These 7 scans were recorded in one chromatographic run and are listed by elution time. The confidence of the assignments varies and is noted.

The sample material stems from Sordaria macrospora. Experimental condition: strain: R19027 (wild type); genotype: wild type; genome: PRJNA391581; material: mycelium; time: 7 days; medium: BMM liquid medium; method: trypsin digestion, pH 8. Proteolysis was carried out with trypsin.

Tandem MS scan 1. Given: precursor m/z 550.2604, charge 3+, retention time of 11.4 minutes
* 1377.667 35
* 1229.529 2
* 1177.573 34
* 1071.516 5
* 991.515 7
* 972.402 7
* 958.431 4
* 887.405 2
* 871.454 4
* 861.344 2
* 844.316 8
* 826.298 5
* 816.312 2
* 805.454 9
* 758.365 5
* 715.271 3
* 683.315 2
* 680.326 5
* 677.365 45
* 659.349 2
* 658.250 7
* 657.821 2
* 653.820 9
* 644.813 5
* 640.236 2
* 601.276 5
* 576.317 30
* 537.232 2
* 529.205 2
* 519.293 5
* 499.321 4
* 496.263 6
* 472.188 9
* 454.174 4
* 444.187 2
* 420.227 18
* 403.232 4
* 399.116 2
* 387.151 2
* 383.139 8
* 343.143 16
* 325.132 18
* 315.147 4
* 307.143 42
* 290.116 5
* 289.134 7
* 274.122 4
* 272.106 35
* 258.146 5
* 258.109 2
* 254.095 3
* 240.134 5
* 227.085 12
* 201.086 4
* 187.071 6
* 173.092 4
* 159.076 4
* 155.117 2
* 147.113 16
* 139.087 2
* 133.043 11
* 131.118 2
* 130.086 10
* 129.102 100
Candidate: C[Pyro-carbamidomethyl]KAEGEGEKTGVIC[Carbamidomethyl]K [likely]
Ion assignments:
* 1377.667 35 <y13>
* 1229.529 2 <b12>
* 1177.573 34 <y11>
* 1071.516 5 <unassigned>
* 991.515 7 <y9>
* 972.402 7 <b9>
* 958.431 4 <unassigned>
* 887.405 2 <unassigned>
* 871.454 4 <unassigned>
* 861.344 2 <unassigned>
* 844.316 8 <b8>
* 826.298 5 <b8-H2O>
* 816.312 2 <a8>
* 805.454 9 <y7>
* 758.365 5 <unassigned>
* 715.271 3 <b7>
* 683.315 2 <unassigned>
* 680.326 5 <y13-H2O++>
* 677.365 45 <y6>
* 659.349 2 <y6-H2O>
* 658.250 7 <b6>
* 657.821 2 <unassigned>
* 653.820 9 <y12++>
* 644.813 5 <y12-H2O++>
* 640.236 2 <b6-H2O>
* 601.276 5 <unassigned>
* 576.317 30 <y5>
* 537.232 2 <b10++>
* 529.205 2 <b5>
* 519.293 5 <y4>
* 499.321 4 <unassigned>
* 496.263 6 <y9++>
* 472.188 9 <b4>
* 454.174 4 <b4-H2O>
* 444.187 2 <a4>
* 420.227 18 <y3>
* 403.232 4 <y7++>
* 399.116 2 <unassigned>
* 387.151 2 <int. AEGE>
* 383.139 8 <unassigned>
* 343.143 16 <b3>
* 325.132 18 <b3-H2O>
* 315.147 4 <a3>
* 307.143 42 <y2>
* 290.116 5 <y2-NH3>
* 289.134 7 <y2-H2O>
* 274.122 4 <int. IC[Carbamidomethyl]>
* 272.106 35 <b2>
* 258.146 5 <int. EK>
* 258.109 2 <int. AEG>
* 254.095 3 <b2-H2O>
* 240.134 5 <int. EK-H2O>
* 227.085 12 <unassigned>
* 201.086 4 <int. AE>
* 187.071 6 <int. EG>
* 173.092 4 <int. AE-CO>
* 159.076 4 <int. TG>
* 155.117 2 <unassigned>
* 147.113 16 <y1>
* 139.087 2 <unassigned>
* 133.043 11 <Imm-C(cam)>
* 131.118 2 <unassigned>
* 130.086 10 <y1-NH3>
* 129.102 100 <y1-H2O>

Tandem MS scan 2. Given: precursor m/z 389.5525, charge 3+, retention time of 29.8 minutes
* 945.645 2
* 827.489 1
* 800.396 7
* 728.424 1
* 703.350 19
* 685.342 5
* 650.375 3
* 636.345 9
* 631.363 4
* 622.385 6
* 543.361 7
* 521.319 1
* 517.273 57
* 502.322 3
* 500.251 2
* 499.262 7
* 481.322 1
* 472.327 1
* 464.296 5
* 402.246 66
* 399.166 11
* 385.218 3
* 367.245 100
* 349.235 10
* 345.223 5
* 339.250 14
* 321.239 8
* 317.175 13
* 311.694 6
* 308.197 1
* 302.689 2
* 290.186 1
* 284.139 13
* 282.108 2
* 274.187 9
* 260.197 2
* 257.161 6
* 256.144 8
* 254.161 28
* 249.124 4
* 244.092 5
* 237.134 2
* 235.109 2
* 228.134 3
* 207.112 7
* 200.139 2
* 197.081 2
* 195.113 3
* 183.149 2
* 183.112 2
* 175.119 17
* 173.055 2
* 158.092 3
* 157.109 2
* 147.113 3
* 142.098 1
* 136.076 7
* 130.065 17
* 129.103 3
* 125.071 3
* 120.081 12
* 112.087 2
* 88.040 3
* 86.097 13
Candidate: RPIPWDGAVR [near certain]
PTMs: none; Bond coverage: 8 of 9
Ion assignments:
* 945.645 2 <unassigned>
* 827.489 1 <unassigned>
* 800.396 7 <y7>
* 728.424 1 <unassigned>
* 703.350 19 <y6>
* 685.342 5 <y6-H2O>
* 650.375 3 <b5>
* 636.345 9 <unassigned>
* 631.363 4 <unassigned>
* 622.385 6 <a5>
* 543.361 7 <unassigned>
* 521.319 1 <unassigned>
* 517.273 57 <y5>
* 502.322 3 <unassigned>
* 500.251 2 <y5-NH3>
* 499.262 7 <y5-H2O>
* 481.322 1 <unassigned>
* 472.327 1 <unassigned>
* 464.296 5 <b4>
* 402.246 66 <y4>
* 399.166 11 <int. PWD>
* 385.218 3 <y4-NH3>
* 367.245 100 <b3>
* 349.235 10 <b3-H2O>
* 345.223 5 <y3>
* 339.250 14 <a3>
* 321.239 8 <unassigned>
* 317.175 13 <b5-NH3++>
* 311.694 6 <unassigned>
* 308.197 1 <int. PIP>
* 302.689 2 <unassigned>
* 290.186 1 <unassigned>
* 284.139 13 <int. PW>
* 282.108 2 <unassigned>
* 274.187 9 <y2>
* 260.197 2 <unassigned>
* 257.161 6 <y2-NH3>
* 256.144 8 <int. PW-CO>
* 254.161 28 <b2>
* 249.124 4 <unassigned>
* 244.092 5 <int. DGA>
* 237.134 2 <b2-NH3>
* 235.109 2 <unassigned>
* 228.134 3 <int. GAV>
* 207.112 7 <unassigned>
* 200.139 2 <unassigned>
* 197.081 2 <unassigned>
* 195.113 3 <unassigned>
* 183.149 2 <unassigned>
* 183.112 2 <unassigned>
* 175.119 17 <y1>
* 173.055 2 <int. DG>
* 158.092 3 <y1-NH3>
* 157.109 2 <y1-H2O>
* 147.113 3 <unassigned>
* 142.098 1 <unassigned>
* 136.076 7 <unassigned>
* 130.065 17 <unassigned>
* 129.103 3 <unassigned>
* 125.071 3 <unassigned>
* 120.081 12 <unassigned>
* 112.087 2 <Imm-R-NH3>
* 88.040 3 <Imm-D>
* 86.097 13 <Imm-L/I>

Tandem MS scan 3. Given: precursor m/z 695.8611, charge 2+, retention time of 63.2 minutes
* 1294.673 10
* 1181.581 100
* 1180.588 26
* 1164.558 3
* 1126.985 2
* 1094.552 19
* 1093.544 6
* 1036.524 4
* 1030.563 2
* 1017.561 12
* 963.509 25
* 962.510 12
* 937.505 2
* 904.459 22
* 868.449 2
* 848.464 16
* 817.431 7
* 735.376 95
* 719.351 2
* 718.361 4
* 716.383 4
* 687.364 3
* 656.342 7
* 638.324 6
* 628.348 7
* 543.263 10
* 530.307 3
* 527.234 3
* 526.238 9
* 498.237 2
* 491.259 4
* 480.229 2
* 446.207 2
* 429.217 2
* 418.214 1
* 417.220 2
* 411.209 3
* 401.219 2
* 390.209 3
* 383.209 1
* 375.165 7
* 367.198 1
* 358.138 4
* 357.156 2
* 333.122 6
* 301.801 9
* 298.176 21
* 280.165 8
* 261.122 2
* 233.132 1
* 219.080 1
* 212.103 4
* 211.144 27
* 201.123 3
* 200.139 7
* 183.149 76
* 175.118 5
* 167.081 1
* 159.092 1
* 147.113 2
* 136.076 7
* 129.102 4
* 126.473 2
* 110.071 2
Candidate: PISMNLPFTGASR [near certain]
PTMs: none; Bond coverage: 9 of 12
Ion assignments:
* 1294.673 10 <unassigned>
* 1181.581 100 <unassigned>
* 1180.588 26 <y11>
* 1164.558 3 <unassigned>
* 1126.985 2 <unassigned>
* 1094.552 19 <unassigned>
* 1093.544 6 <y10>
* 1036.524 4 <unassigned>
* 1030.563 2 <unassigned>
* 1017.561 12 <unassigned>
* 963.509 25 <unassigned>
* 962.510 12 <y9>
* 937.505 2 <unassigned>
* 904.459 22 <unassigned>
* 868.449 2 <unassigned>
* 848.464 16 <y8>
* 817.431 7 <unassigned>
* 735.376 95 <y7>
* 719.351 2 <unassigned>
* 718.361 4 <unassigned>
* 716.383 4 <unassigned>
* 687.364 3 <unassigned>
* 656.342 7 <b6>
* 638.324 6 <y6>
* 628.348 7 <a6>
* 543.263 10 <b5>
* 530.307 3 <unassigned>
* 527.234 3 <unassigned>
* 526.238 9 <b5-NH3>
* 498.237 2 <unassigned>
* 491.259 4 <y5>
* 480.229 2 <unassigned>
* 446.207 2 <int. ISMN>
* 429.217 2 <b4>
* 418.214 1 <unassigned>
* 417.220 2 <unassigned>
* 411.209 3 <b4-H2O>
* 401.219 2 <a4>
* 390.209 3 <y4>
* 383.209 1 <unassigned>
* 375.165 7 <unassigned>
* 367.198 1 <unassigned>
* 358.138 4 <unassigned>
* 357.156 2 <unassigned>
* 333.122 6 <int. SMN>
* 301.801 9 <unassigned>
* 298.176 21 <b3>
* 280.165 8 <b3-H2O>
* 261.122 2 <unassigned>
* 233.132 1 <unassigned>
* 219.080 1 <int. SM>
* 212.103 4 <unassigned>
* 211.144 27 <b2>
* 201.123 3 <int. IS>
* 200.139 7 <unassigned>
* 183.149 76 <a2>
* 175.118 5 <y1>
* 167.081 1 <unassigned>
* 159.092 1 <unassigned>
* 147.113 2 <unassigned>
* 136.076 7 <unassigned>
* 129.102 4 <unassigned>
* 126.473 2 <unassigned>
* 110.071 2 <unassigned>

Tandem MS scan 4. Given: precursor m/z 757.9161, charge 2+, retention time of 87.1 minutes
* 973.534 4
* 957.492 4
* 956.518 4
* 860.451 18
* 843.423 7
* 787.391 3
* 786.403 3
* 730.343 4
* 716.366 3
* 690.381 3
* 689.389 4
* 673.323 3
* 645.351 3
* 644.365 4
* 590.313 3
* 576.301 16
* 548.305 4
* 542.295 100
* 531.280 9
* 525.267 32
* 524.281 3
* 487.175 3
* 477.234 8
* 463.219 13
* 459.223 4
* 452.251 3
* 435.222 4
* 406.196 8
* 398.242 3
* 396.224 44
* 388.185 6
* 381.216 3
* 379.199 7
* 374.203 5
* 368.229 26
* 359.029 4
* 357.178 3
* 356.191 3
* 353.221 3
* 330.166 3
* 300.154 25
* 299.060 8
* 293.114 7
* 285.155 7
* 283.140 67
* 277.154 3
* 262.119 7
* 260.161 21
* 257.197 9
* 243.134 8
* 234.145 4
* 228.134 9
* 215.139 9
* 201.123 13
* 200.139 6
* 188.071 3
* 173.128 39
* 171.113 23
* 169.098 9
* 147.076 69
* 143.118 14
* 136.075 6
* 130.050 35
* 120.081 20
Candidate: AVEYLLNGIPANLQ [near certain]
PTMs: none; Bond coverage: 10 of 13
Ion assignments:
* 973.534 4 <b9>
* 957.492 4 <unassigned>
* 956.518 4 <unassigned>
* 860.451 18 <b8>
* 843.423 7 <b8-NH3>
* 787.391 3 <unassigned>
* 786.403 3 <b7-NH3>
* 730.343 4 <unassigned>
* 716.366 3 <unassigned>
* 690.381 3 <unassigned>
* 689.389 4 <b6>
* 673.323 3 <unassigned>
* 645.351 3 <unassigned>
* 644.365 4 <unassigned>
* 590.313 3 <unassigned>
* 576.301 16 <b5>
* 548.305 4 <a5>
* 542.295 100 <y5>
* 531.280 9 <unassigned>
* 525.267 32 <y5-NH3>
* 524.281 3 <unassigned>
* 487.175 3 <unassigned>
* 477.234 8 <unassigned>
* 463.219 13 <b4>
* 459.223 4 <unassigned>
* 452.251 3 <unassigned>
* 435.222 4 <a4>
* 406.196 8 <int. EYL>
* 398.242 3 <int. LLNG>
* 396.224 44 <int. IPAN>
* 388.185 6 <int. EYL-H2O>
* 381.216 3 <unassigned>
* 379.199 7 <unassigned>
* 374.203 5 <y3>
* 368.229 26 <unassigned>
* 359.029 4 <unassigned>
* 357.178 3 <y3-NH3>
* 356.191 3 <y3-H2O>
* 353.221 3 <unassigned>
* 330.166 3 <unassigned>
* 300.154 25 <b3>
* 299.060 8 <unassigned>
* 293.114 7 <int. EY>
* 285.155 7 <int. LNG>
* 283.140 67 <int. PAN>
* 277.154 3 <int. YL>
* 262.119 7 <unassigned>
* 260.161 21 <y2>
* 257.197 9 <unassigned>
* 243.134 8 <y2-NH3>
* 234.145 4 <unassigned>
* 228.134 9 <int. LN>
* 215.139 9 <unassigned>
* 201.123 13 <unassigned>
* 200.139 6 <int. LN-CO>
* 188.071 3 <unassigned>
* 173.128 39 <unassigned>
* 171.113 23 <b2>
* 169.098 9 <int. PA>
* 147.076 69 <y1>
* 143.118 14 <a2>
* 136.075 6 <Imm-Y>
* 130.050 35 <y1-NH3>
* 120.081 20 <unassigned>

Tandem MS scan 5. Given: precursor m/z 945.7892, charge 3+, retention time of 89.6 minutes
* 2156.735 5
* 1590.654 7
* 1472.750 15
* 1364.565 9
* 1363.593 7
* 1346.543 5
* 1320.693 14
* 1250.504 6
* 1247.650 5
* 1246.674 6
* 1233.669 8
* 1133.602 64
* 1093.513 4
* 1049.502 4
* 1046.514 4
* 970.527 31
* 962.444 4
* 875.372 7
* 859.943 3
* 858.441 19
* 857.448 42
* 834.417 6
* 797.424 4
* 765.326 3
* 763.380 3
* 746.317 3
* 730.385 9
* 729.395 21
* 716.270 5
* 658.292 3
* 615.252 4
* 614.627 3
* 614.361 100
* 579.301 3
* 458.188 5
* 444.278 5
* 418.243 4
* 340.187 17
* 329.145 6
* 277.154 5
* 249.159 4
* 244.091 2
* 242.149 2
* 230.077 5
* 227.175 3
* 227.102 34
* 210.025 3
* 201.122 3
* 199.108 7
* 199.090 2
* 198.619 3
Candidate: FSWNTQQN[Deamidated]GADLPEIYIQDPVSGVR [toss-up]; FSWN[Deamidated]TQQNGADLPEIYIQDPVSGVR [long shot]; FSWNTQ[Deamidated]QNGADLPEIYIQDPVSGVR [long shot]
Ion assignments under the best match:
* 2156.735 5 <unassigned>
* 1590.654 7 <unassigned>
* 1472.750 15 <y13>
* 1364.565 9 <unassigned>
* 1363.593 7 <b12>
* 1346.543 5 <b12-NH3>
* 1320.693 14 <unassigned>
* 1250.504 6 <b11>
* 1247.650 5 <unassigned>
* 1246.674 6 <y11>
* 1233.669 8 <unassigned>
* 1133.602 64 <y10>
* 1093.513 4 <unassigned>
* 1049.502 4 <unassigned>
* 1046.514 4 <unassigned>
* 970.527 31 <y9>
* 962.444 4 <unassigned>
* 875.372 7 <b7-NH3>
* 859.943 3 <unassigned>
* 858.441 19 <unassigned>
* 857.448 42 <y8>
* 834.417 6 <unassigned>
* 797.424 4 <unassigned>
* 765.326 3 <unassigned>
* 763.380 3 <unassigned>
* 746.317 3 <b6-H2O>
* 730.385 9 <unassigned>
* 729.395 21 <y7>
* 716.270 5 <unassigned>
* 658.292 3 <unassigned>
* 615.252 4 <unassigned>
* 614.627 3 <unassigned>
* 614.361 100 <y6>
* 579.301 3 <unassigned>
* 458.188 5 <unassigned>
* 444.278 5 <unassigned>
* 418.243 4 <y4>
* 340.187 17 <int. LPE>
* 329.145 6 <unassigned>
* 277.154 5 <int. IY>
* 249.159 4 <int. IY-CO>
* 244.091 2 <int. QN[Deamidated]>
* 242.149 2 <int. IQ>
* 230.077 5 <unassigned>
* 227.175 3 <unassigned>
* 227.102 34 <int. PE>
* 210.025 3 <unassigned>
* 201.122 3 <unassigned>
* 199.108 7 <int. PE-CO>
* 199.090 2 <unassigned>
* 198.619 3 <unassigned>

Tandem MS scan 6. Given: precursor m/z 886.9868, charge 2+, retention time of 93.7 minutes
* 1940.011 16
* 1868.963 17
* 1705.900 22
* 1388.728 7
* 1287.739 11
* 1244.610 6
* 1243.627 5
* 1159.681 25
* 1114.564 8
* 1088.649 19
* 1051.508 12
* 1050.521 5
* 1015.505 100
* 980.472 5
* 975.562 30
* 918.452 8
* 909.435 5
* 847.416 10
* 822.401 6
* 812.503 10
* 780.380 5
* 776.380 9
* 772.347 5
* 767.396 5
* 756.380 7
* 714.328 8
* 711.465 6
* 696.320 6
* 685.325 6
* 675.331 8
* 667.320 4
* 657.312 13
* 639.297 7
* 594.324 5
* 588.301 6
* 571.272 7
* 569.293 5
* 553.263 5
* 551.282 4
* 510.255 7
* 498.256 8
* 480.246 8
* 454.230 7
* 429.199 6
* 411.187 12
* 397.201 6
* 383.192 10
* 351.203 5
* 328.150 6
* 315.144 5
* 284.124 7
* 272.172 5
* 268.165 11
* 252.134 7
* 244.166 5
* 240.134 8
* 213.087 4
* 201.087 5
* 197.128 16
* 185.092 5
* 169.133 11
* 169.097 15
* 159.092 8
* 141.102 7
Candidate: EGIWQAIYTGGIVLPR [near certain]
PTMs: none; Bond coverage: 8 of 15
Ion assignments:
* 1940.011 16 <unassigned>
* 1868.963 17 <unassigned>
* 1705.900 22 <unassigned>
* 1388.728 7 <b13>
* 1287.739 11 <y12>
* 1244.610 6 <unassigned>
* 1243.627 5 <unassigned>
* 1159.681 25 <y11>
* 1114.564 8 <unassigned>
* 1088.649 19 <y10>
* 1051.508 12 <unassigned>
* 1050.521 5 <unassigned>
* 1015.505 100 <unassigned>
* 980.472 5 <unassigned>
* 975.562 30 <y9>
* 918.452 8 <unassigned>
* 909.435 5 <unassigned>
* 847.416 10 <unassigned>
* 822.401 6 <unassigned>
* 812.503 10 <y8>
* 780.380 5 <unassigned>
* 776.380 9 <unassigned>
* 772.347 5 <unassigned>
* 767.396 5 <unassigned>
* 756.380 7 <unassigned>
* 714.328 8 <unassigned>
* 711.465 6 <y7>
* 696.320 6 <unassigned>
* 685.325 6 <b6>
* 675.331 8 <unassigned>
* 667.320 4 <b6-H2O>
* 657.312 13 <unassigned>
* 639.297 7 <unassigned>
* 594.324 5 <unassigned>
* 588.301 6 <unassigned>
* 571.272 7 <unassigned>
* 569.293 5 <unassigned>
* 553.263 5 <unassigned>
* 551.282 4 <unassigned>
* 510.255 7 <unassigned>
* 498.256 8 <unassigned>
* 480.246 8 <unassigned>
* 454.230 7 <unassigned>
* 429.199 6 <unassigned>
* 411.187 12 <unassigned>
* 397.201 6 <unassigned>
* 383.192 10 <unassigned>
* 351.203 5 <unassigned>
* 328.150 6 <unassigned>
* 315.144 5 <unassigned>
* 284.124 7 <unassigned>
* 272.172 5 <y2>
* 268.165 11 <unassigned>
* 252.134 7 <unassigned>
* 244.166 5 <unassigned>
* 240.134 8 <unassigned>
* 213.087 4 <unassigned>
* 201.087 5 <unassigned>
* 197.128 16 <unassigned>
* 185.092 5 <unassigned>
* 169.133 11 <unassigned>
* 169.097 15 <unassigned>
* 159.092 8 <Imm-W>
* 141.102 7 <unassigned>

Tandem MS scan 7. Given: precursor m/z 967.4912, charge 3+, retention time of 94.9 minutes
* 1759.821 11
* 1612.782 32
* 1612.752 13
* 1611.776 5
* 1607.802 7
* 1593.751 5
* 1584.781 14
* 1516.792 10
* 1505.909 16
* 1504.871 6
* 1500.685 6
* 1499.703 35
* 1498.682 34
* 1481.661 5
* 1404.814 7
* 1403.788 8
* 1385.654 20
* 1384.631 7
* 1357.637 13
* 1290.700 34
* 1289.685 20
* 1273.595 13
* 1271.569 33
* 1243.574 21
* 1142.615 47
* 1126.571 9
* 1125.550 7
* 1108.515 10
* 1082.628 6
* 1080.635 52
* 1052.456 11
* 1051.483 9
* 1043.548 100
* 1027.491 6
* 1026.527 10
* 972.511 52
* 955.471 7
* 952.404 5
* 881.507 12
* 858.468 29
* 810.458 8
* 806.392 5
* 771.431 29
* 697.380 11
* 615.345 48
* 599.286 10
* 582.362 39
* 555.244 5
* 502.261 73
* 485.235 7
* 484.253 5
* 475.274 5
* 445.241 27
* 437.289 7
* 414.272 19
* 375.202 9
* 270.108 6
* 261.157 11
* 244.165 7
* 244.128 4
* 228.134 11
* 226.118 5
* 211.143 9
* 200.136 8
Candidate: C[Pyro-carbamidomethyl]VDKITHDVGYINLFVANSGVLGPSNK [likely]
Ion assignments:
* 1759.821 11 <unassigned>
* 1612.782 32 <unassigned>
* 1612.752 13 <unassigned>
* 1611.776 5 <b14>
* 1607.802 7 <unassigned>
* 1593.751 5 <b14-H2O>
* 1584.781 14 <unassigned>
* 1516.792 10 <y15>
* 1505.909 16 <unassigned>
* 1504.871 6 <unassigned>
* 1500.685 6 <unassigned>
* 1499.703 35 <unassigned>
* 1498.682 34 <b13>
* 1481.661 5 <b13-NH3>
* 1404.814 7 <unassigned>
* 1403.788 8 <unassigned>
* 1385.654 20 <unassigned>
* 1384.631 7 <unassigned>
* 1357.637 13 <unassigned>
* 1290.700 34 <unassigned>
* 1289.685 20 <y13>
* 1273.595 13 <unassigned>
* 1271.569 33 <b11>
* 1243.574 21 <a11>
* 1142.615 47 <y12>
* 1126.571 9 <unassigned>
* 1125.550 7 <unassigned>
* 1108.515 10 <b10>
* 1082.628 6 <unassigned>
* 1080.635 52 <unassigned>
* 1052.456 11 <unassigned>
* 1051.483 9 <b9>
* 1043.548 100 <y11>
* 1027.491 6 <unassigned>
* 1026.527 10 <y11-NH3>
* 972.511 52 <y10>
* 955.471 7 <y10-NH3>
* 952.404 5 <b8>
* 881.507 12 <unassigned>
* 858.468 29 <y9>
* 810.458 8 <unassigned>
* 806.392 5 <b14++>
* 771.431 29 <y8>
* 697.380 11 <y7-NH3>
* 615.345 48 <y6>
* 599.286 10 <b5>
* 582.362 39 <unassigned>
* 555.244 5 <unassigned>
* 502.261 73 <y5>
* 485.235 7 <y5-NH3>
* 484.253 5 <y5-H2O>
* 475.274 5 <unassigned>
* 445.241 27 <y4>
* 437.289 7 <unassigned>
* 414.272 19 <unassigned>
* 375.202 9 <int. NLF>
* 270.108 6 <unassigned>
* 261.157 11 <y2>
* 244.165 7 <unassigned>
* 244.128 4 <y2-NH3>
* 228.134 11 <int. IN>
* 226.118 5 <unassigned>
* 211.143 9 <unassigned>
* 200.136 8 <unassigned>